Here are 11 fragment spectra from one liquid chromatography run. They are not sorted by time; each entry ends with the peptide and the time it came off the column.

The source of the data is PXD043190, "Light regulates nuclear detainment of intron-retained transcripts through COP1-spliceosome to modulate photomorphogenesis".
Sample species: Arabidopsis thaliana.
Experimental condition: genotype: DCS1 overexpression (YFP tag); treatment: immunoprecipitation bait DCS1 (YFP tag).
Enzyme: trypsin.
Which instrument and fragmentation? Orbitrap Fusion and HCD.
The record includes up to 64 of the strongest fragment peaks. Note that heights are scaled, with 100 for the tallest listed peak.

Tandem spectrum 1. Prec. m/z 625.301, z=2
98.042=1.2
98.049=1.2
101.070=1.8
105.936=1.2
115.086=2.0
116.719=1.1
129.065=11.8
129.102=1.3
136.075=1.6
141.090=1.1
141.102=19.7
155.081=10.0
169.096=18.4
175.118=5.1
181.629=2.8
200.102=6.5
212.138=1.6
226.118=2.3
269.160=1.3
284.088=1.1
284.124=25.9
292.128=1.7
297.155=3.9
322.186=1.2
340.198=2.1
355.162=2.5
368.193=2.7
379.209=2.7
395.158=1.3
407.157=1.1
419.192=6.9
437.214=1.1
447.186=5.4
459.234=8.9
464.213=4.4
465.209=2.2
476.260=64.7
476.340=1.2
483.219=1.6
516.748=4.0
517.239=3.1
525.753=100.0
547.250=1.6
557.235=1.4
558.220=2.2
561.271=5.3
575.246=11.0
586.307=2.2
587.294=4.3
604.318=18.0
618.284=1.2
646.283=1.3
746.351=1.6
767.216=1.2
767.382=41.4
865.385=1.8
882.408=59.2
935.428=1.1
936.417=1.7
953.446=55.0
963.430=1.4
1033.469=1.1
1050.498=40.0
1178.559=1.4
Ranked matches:
* AGAPADYQPGFR [0.99]
Matched peaks:
y(1): 175.118
y(2): 322.186
y(3): 379.209
y(4): 476.260
y(5): 604.318
y(6): 767.382
y(7): 882.408
y(8): 953.446
y(9): 1050.498
y(9)^2+: 525.753
y(10)^2+: 561.271
y(11): 1178.559
b(2): 129.065
b(3): 200.102
b(4): 297.155
b(5): 368.193
b(6): 483.219
b(7): 646.283
y(4)-NH3: 459.234
y(5)-NH3: 587.294
y(7)-NH3: 865.385
y(8)-H2O: 935.428
y(8)-NH3: 936.417
y(9)-NH3: 1033.469
y(9)-H2O^2+: 516.748
y(9)-NH3^2+: 517.239
b(6)-H2O: 465.209
a(2): 101.070
a(4): 269.160
a(5): 340.198
a(7): 618.284
int AP-CO: 141.102
int PG: 155.081
int AP: 169.096
int QP: 226.118
int PAD: 284.124
int YQ: 292.128
int APAD: 355.162
int DYQ: 407.157
int PADY: 447.186
int PADYQ: 575.246
immonium Y: 136.075
RT: 44.5 min

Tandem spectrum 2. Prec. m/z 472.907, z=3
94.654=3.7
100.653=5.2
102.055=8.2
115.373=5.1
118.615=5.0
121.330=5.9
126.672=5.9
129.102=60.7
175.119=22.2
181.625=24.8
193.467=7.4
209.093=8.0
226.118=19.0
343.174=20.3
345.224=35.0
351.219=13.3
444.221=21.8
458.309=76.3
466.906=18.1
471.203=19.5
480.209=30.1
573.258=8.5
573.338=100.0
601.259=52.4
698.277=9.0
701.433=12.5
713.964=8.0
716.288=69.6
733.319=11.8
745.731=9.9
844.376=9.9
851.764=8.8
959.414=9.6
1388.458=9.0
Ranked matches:
* RGEEEDKDLGLR [0.99]
Matched peaks:
y(1): 175.119
y(3): 345.224
y(4): 458.309
y(5): 573.338
y(6): 701.433
y(6)^2+: 351.219
b(3): 343.174
b(5): 601.259
b(6): 716.288
b(7): 844.376
b(8): 959.414
b(8)^2+: 480.209
b(6)-H2O: 698.277
b(8)-H2O^2+: 471.203
prec-H2O^3+: 466.906
immonium E: 102.055
RT: 22.7 min

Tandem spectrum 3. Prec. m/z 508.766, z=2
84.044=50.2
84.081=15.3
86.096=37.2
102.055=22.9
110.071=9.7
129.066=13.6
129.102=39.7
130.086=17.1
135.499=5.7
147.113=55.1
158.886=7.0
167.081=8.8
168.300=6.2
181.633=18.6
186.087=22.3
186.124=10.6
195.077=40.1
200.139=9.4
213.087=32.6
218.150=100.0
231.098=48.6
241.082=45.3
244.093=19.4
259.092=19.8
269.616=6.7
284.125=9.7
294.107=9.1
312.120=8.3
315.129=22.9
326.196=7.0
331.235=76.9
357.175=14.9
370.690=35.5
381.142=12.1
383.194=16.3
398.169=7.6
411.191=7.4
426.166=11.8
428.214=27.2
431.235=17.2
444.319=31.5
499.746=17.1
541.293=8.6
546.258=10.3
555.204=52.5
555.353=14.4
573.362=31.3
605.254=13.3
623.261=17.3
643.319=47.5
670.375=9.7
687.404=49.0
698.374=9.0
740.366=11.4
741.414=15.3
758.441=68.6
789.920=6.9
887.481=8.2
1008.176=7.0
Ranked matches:
* EEANEIIAK [0.99]
Matched peaks:
y(1): 147.113
y(2): 218.150
y(3): 331.235
y(4): 444.319
y(5): 573.362
y(6): 687.404
y(7): 758.441
y(8): 887.481
b(2): 259.092
y(1)-H2O: 129.102
y(1)-NH3: 130.086
y(2)-H2O: 200.139
y(5)-H2O: 555.353
y(6)-NH3: 670.375
y(7)-NH3: 741.414
b(2)-H2O: 241.082
b(3)-H2O: 312.120
b(4)-H2O: 426.166
b(5)-H2O: 555.204
a(1): 102.055
a(2): 231.098
int AN: 186.087
int NE: 244.093
int EAN: 315.129
int NEI: 357.175
int ANEI: 428.214
immonium E-H2O: 84.044
immonium K-NH3: 84.081
immonium L/I: 86.096
RT: 28.5 min

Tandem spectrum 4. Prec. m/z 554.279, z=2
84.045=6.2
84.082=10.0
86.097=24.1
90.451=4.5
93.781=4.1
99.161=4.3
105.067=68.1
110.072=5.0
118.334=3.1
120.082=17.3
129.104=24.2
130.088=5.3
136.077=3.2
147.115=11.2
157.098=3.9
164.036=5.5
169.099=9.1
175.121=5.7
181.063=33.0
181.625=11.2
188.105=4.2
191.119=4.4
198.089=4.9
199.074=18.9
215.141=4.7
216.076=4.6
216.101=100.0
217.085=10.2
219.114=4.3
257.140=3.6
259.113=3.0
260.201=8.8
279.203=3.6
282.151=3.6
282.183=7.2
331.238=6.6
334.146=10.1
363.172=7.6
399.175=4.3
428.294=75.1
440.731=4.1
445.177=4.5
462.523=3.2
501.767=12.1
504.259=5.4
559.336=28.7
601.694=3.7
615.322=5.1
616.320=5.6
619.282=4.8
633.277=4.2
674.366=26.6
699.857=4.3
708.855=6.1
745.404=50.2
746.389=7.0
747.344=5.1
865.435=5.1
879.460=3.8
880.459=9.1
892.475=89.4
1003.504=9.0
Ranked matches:
* SQFADMPALK [0.99]
Matched peaks:
y(1): 147.115
y(2): 260.201
y(3): 331.238
y(4): 428.294
y(5): 559.336
y(6): 674.366
y(7): 745.404
y(8): 892.475
b(2): 216.101
b(3): 363.172
y(1)-H2O: 129.104
y(1)-NH3: 130.088
y(9)-NH3: 1003.504
y(9)-H2O^2+: 501.767
b(2)-H2O: 198.089
b(2)-NH3: 199.074
a(2): 188.105
int PA: 169.099
int FA-CO: 191.119
int FA: 219.114
int PAL: 282.183
int FAD: 334.146
immonium Q-NH3: 84.045
immonium K-NH3: 84.082
immonium L/I: 86.097
immonium F: 120.082
RT: 66.0 min

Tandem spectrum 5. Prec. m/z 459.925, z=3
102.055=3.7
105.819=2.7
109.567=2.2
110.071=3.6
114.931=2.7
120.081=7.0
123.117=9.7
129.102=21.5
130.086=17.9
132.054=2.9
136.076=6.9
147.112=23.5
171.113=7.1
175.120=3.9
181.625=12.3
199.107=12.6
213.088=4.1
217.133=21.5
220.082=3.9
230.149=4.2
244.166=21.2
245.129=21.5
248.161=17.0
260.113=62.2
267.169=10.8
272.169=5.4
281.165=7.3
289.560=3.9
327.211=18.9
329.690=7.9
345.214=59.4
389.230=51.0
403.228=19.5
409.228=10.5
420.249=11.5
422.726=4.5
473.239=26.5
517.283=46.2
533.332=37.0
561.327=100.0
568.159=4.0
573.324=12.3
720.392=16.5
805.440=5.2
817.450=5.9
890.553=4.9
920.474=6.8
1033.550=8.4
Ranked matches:
* LGRPHPFIDPTK [0.99]
Matched peaks:
y(1): 147.112
y(2): 248.161
y(3): 345.214
y(5): 573.324
y(6): 720.392
y(7): 817.450
y(7)^2+: 409.228
b(2): 171.113
b(3): 327.211
b(5): 561.327
b(5)^2+: 281.165
b(6)^2+: 329.690
b(7): 805.440
b(7)^2+: 403.228
b(9): 1033.550
b(9)^2+: 517.283
y(1)-H2O: 129.102
y(1)-NH3: 130.086
y(2)-H2O: 230.149
a(5): 533.332
int PT: 199.107
int DP: 213.088
int PF-CO: 217.133
int PF: 245.129
int PFID: 473.239
immonium H: 110.071
immonium F: 120.081
RT: 40.0 min

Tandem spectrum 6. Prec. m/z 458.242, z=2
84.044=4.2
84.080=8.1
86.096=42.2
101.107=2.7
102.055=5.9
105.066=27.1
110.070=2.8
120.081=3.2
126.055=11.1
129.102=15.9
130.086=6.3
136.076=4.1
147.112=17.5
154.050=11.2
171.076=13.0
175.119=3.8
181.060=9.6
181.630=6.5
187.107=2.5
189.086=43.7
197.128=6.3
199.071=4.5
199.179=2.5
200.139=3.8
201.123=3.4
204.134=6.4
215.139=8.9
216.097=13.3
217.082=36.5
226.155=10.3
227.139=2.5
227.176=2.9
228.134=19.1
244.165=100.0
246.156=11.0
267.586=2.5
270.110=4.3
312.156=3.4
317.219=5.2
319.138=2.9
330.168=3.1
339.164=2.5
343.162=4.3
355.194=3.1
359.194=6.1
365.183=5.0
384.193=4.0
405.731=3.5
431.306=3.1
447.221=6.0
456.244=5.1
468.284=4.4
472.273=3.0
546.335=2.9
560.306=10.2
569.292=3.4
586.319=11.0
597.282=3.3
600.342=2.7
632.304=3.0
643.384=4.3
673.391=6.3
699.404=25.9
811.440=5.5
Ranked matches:
* SELNLDPK [0.99]
Matched peaks:
y(1): 147.112
y(2): 244.165
y(3): 359.194
y(4): 472.273
y(5): 586.319
y(6): 699.404
b(2): 217.082
b(3): 330.168
y(1)-H2O: 129.102
y(1)-NH3: 130.086
y(2)-H2O: 226.155
y(2)-NH3: 227.139
y(5)-NH3: 569.292
b(2)-H2O: 199.071
b(3)-H2O: 312.156
a(2): 189.086
int LN-CO: 200.139
int LN: 228.134
int NLD: 343.162
int LNLD: 456.244
immonium E-H2O: 84.044
immonium K-NH3: 84.080
immonium L/I: 86.096
immonium K: 101.107
immonium E: 102.055
RT: 37.2 min

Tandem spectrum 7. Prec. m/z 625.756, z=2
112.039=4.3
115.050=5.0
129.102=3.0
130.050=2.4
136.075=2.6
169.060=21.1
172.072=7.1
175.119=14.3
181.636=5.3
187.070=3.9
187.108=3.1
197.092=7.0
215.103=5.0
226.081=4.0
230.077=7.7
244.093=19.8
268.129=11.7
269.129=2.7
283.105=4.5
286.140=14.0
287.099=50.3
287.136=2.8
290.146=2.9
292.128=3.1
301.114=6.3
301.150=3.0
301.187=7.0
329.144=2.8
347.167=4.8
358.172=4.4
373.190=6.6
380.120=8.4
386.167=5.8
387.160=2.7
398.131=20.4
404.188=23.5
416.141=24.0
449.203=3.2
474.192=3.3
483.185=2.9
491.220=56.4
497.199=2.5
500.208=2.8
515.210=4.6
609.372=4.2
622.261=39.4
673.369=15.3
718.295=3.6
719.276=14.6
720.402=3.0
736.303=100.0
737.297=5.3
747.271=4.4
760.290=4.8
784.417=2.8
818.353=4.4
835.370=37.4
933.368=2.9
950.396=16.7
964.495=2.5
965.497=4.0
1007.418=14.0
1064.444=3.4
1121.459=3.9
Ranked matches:
* [Acetyl]-SGGGDVNMSGGDR [0.99]
Matched peaks:
y(1): 175.119
y(2): 290.146
y(3): 347.167
y(4): 404.188
y(5): 491.220
y(6): 622.261
y(7): 736.303
y(8): 835.370
y(9): 950.396
y(10): 1007.418
y(11): 1064.444
y(12): 1121.459
b(1): 130.050
b(2): 187.070
b(3): 244.093
b(4): 301.114
b(5): 416.141
b(6): 515.210
b(8): 760.290
y(4)-NH3: 387.160
y(5)-NH3: 474.192
y(7)-H2O: 718.295
y(7)-NH3: 719.276
y(8)-NH3: 818.353
y(9)-NH3: 933.368
b(2)-H2O: 169.060
b(3)-H2O: 226.081
b(4)-H2O: 283.105
b(5)-H2O: 398.131
b(6)-H2O: 497.199
int GG: 115.050
int GGG: 172.072
int DV-CO: 187.108
int DV: 215.103
int GGD: 230.077
int GGGD: 287.099
int DVN: 329.144
int GDVN: 386.167
RT: 27.7 min

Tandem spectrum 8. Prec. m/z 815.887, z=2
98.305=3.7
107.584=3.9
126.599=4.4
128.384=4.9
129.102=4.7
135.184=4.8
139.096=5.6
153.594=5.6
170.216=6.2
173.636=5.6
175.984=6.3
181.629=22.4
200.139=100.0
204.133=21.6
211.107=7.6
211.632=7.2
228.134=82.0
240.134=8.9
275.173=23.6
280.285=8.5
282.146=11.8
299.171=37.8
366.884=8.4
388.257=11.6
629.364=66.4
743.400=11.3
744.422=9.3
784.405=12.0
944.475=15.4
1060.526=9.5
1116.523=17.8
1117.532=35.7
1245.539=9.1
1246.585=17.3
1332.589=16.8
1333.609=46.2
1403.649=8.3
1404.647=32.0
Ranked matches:
* NLASEGDSNNPGSLAGK [0.99]
Matched peaks:
y(2): 204.133
y(3): 275.173
y(4): 388.257
y(7): 629.364
y(8): 743.400
y(10): 944.475
y(12): 1116.523
y(14): 1332.589
y(15): 1403.649
b(2): 228.134
b(3): 299.171
y(1)-H2O: 129.102
b(2)-NH3: 211.107
b(3)-NH3: 282.146
a(2): 200.139
RT: 38.2 min

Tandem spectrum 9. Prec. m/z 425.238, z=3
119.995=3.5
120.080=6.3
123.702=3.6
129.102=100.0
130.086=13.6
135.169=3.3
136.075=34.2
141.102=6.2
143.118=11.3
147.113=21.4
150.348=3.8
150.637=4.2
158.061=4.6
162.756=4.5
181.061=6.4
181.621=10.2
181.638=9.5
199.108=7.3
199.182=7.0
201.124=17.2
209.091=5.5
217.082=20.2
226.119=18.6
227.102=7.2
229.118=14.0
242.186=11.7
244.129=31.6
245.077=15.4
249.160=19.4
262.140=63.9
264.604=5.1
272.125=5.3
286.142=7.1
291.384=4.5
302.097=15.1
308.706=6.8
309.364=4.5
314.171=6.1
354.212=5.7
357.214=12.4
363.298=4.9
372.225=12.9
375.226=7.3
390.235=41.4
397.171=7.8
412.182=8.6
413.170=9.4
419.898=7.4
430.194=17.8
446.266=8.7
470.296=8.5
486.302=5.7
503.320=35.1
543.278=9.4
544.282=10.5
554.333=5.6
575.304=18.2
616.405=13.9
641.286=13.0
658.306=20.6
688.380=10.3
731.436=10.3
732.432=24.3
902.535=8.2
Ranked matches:
* KDEGIDLLKDK [0.99]
Matched peaks:
y(1): 147.113
y(2): 262.140
y(3): 390.235
y(4): 503.320
y(5): 616.405
y(5)^2+: 308.706
y(6): 731.436
b(2): 244.129
b(4): 430.194
b(5): 543.278
b(6): 658.306
y(1)-H2O: 129.102
y(1)-NH3: 130.086
y(3)-H2O: 372.225
y(6)-H2O^2+: 357.214
b(2)-H2O: 226.119
b(2)-NH3: 227.102
b(4)-H2O: 412.182
b(4)-NH3: 413.170
int ID-CO: 201.124
int DE-CO: 217.082
int ID: 229.118
int LK: 242.186
int DE: 245.077
int GID: 286.142
int DEG: 302.097
int DLLK: 470.296
RT: 39.6 min

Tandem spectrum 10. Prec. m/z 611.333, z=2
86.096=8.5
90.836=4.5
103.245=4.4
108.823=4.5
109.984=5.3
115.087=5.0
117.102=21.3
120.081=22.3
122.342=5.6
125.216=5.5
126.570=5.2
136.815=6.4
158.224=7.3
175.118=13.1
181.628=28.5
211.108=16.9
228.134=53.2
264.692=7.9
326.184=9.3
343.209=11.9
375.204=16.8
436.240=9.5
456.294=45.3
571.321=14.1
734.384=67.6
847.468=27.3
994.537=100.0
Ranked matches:
* VQFIYDLPAR [0.99]
Matched peaks:
y(1): 175.118
y(3): 343.209
y(4): 456.294
y(5): 571.321
y(6): 734.384
y(7): 847.468
y(8): 994.537
b(2): 228.134
b(3): 375.204
y(3)-NH3: 326.184
b(2)-NH3: 211.108
immonium L/I: 86.096
immonium F: 120.081
RT: 85.3 min

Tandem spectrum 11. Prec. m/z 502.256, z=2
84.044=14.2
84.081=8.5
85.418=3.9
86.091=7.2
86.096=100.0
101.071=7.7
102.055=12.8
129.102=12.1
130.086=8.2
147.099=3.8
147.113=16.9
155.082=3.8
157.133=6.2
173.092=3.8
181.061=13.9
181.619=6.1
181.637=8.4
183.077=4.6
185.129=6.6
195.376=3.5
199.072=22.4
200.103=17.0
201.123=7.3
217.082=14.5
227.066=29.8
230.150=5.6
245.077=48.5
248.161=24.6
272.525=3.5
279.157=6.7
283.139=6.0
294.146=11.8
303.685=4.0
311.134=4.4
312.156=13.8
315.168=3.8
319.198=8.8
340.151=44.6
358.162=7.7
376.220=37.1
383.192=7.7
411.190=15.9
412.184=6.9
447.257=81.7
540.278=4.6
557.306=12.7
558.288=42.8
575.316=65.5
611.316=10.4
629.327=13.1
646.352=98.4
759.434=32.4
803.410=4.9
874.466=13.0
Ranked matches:
* EDLAQAGATK [0.99]
Matched peaks:
y(1): 147.113
y(2): 248.161
y(3): 319.198
y(4): 376.220
y(5): 447.257
y(6): 575.316
y(7): 646.352
y(8): 759.434
y(9): 874.466
b(2): 245.077
b(3): 358.162
y(1)-H2O: 129.102
y(1)-NH3: 130.086
y(2)-H2O: 230.150
y(6)-H2O: 557.306
y(6)-NH3: 558.288
y(6)-H2O^2+: 279.157
y(7)-NH3: 629.327
y(7)-NH3^2+: 315.168
b(2)-H2O: 227.066
b(3)-H2O: 340.151
b(4)-H2O: 411.190
a(1): 102.055
a(2): 217.082
int AT-H2O: 155.082
int LA-CO: 157.133
int AT: 173.092
int LA: 185.129
int AQ: 200.103
immonium E-H2O: 84.044
immonium K-NH3: 84.081
immonium L/I: 86.096
immonium Q: 101.071
RT: 19.5 min